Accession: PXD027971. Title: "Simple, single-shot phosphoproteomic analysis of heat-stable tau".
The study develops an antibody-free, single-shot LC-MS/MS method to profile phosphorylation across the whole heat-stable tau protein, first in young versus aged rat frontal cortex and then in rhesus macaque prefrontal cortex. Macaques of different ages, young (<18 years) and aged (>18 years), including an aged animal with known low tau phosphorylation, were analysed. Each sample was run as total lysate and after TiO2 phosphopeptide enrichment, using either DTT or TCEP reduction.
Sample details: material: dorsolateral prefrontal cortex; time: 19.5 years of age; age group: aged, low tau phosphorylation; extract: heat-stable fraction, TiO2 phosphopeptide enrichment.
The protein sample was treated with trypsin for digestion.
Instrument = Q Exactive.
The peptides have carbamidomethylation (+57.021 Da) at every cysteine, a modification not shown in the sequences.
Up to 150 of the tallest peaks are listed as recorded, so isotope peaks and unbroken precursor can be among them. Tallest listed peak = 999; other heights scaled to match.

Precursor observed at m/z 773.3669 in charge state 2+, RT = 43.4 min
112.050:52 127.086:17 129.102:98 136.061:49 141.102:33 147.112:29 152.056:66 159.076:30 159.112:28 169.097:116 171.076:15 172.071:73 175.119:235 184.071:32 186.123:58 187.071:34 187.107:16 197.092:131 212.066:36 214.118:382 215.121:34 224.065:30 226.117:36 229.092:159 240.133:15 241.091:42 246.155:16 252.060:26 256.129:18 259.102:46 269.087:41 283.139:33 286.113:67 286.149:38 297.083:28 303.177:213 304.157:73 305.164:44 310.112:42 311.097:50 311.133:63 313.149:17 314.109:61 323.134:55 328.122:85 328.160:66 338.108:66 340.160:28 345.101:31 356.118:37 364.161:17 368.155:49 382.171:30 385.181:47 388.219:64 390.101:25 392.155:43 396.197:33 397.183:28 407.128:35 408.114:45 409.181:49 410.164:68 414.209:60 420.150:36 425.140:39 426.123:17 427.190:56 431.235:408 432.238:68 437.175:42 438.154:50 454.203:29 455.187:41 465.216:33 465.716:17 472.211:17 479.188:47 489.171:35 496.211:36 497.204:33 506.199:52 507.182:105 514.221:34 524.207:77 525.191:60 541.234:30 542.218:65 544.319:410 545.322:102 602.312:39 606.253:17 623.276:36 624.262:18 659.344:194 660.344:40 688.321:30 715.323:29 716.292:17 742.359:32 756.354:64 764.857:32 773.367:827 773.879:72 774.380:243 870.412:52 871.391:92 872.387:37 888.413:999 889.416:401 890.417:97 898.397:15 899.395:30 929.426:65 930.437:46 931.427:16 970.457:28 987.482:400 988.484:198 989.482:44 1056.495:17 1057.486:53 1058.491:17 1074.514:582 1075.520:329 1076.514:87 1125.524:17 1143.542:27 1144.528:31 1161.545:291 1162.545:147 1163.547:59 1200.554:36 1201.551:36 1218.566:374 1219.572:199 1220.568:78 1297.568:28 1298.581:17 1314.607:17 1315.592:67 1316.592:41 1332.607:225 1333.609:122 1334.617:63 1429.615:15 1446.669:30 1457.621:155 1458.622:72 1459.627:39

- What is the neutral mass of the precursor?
  A neutral mass of 1544.719 Da follows from (m/z − 1.00728) × 2.

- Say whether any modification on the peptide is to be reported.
  No.

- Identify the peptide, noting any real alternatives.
  VNNGSSVDNDIQQR
Confidence: secure
Alternatives: none

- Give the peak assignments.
  y7+ at 888.41, precursor++ at 773.37, y9+ at 1074.51, y4+ at 544.32, y3+ at 431.24, y7+ isotope at 889.42, y8+ at 987.48, b2+ at 214.12, y11+ at 1218.57, y9+ isotope at 1075.52, y10+ at 1161.55, y1+ at 175.12, y12+ at 1332.61, y2+ at 303.18, y11+ isotope at 1219.57, y8+ isotope at 988.48, y5+ at 659.34, int NN at 229.09, y10+ isotope at 1162.55, b2-NH3+ at 197.09, y12+ isotope at 1333.61, int SV-H2O at 169.10, y4+ isotope at 545.32, y7+ 2nd isotope at 890.42, y7-NH3+ at 871.39, y9+ 2nd isotope at 1076.51, y11+ 2nd isotope at 1220.57, int NG at 172.07, y3+ isotope at 432.24, int NNG at 286.11, y12-NH3+ at 1315.59, b3+ at 328.16, b6-NH3+ at 542.22, y6-NH3+ at 756.35, b3-NH3+ at 311.13, y12+ 2nd isotope at 1334.62, y3-NH3+ at 414.21, y10+ 2nd isotope at 1163.55, a2+ at 186.12, y9-NH3+ at 1057.49, b4-NH3+ at 368.16, b4+ at 385.18, int NGS at 259.10, y8+ 2nd isotope at 989.48, int NGS-H2O at 241.09, b5-NH3+ at 455.19, y12-NH3+ isotope at 1316.59, y5+ isotope at 660.34, y2-NH3+ at 286.15, y7-NH3+ isotope at 872.39, y11-H2O+ isotope at 1201.55, y11-H2O+ at 1200.55, b2+ isotope at 215.12, precursor-NH3++ at 764.86, int DND at 345.10, y10-NH3+ at 1144.53, b6-H2O+ at 541.23, b5-H2O+ at 454.20, y13-NH3++ at 715.32, int SV-CO at 159.11, y8-NH3+ at 970.46, y10-H2O+ at 1143.54, y9-H2O+ at 1056.50, b5+ at 472.21, y12-H2O+ at 1314.61, y9-NH3+ isotope at 1058.49, int SV at 187.11, y13-NH3+ at 1429.62

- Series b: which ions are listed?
  b2, b3, b4 and b5.

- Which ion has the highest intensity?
  m/z 888.413 represents y7+, namely the last 7 residues (DNDIQQR), charge 1+.